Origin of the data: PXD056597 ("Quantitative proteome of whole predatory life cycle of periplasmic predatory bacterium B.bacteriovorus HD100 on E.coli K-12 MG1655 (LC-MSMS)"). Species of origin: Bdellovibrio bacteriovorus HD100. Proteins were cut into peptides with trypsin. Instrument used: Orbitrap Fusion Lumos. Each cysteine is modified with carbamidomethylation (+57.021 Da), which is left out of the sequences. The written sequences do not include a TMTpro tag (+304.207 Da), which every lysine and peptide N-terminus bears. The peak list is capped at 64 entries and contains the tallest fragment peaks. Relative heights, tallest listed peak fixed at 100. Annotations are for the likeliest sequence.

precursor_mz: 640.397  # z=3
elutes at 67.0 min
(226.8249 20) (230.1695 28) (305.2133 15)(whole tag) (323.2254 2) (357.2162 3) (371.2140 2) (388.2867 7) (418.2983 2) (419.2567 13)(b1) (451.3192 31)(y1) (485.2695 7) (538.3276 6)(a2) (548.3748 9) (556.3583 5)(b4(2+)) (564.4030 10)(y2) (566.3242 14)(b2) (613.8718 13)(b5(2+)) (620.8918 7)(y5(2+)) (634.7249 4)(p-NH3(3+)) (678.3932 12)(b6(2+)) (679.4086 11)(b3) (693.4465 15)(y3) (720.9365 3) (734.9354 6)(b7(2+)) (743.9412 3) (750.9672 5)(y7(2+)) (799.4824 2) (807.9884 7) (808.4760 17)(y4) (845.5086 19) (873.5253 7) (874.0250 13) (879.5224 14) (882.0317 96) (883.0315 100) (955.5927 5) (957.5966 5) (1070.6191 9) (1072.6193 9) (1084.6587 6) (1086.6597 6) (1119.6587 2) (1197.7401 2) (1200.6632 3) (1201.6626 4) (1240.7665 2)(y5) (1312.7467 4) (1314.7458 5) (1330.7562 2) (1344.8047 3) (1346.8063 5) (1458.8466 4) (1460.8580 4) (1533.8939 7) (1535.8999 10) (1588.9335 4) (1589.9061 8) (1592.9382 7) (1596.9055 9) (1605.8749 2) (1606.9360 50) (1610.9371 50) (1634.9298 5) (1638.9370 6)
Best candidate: NFIKDELK - confident
PTMs: only the fixed ones
Cleavages seen: 7 of 7
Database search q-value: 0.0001
From protein: Uncharacterized protein (Bd2243, Q6MKY3)
Residues: 110-117
Species: Bdellovibrio bacteriovorus
Observed mass: 1918.169 Da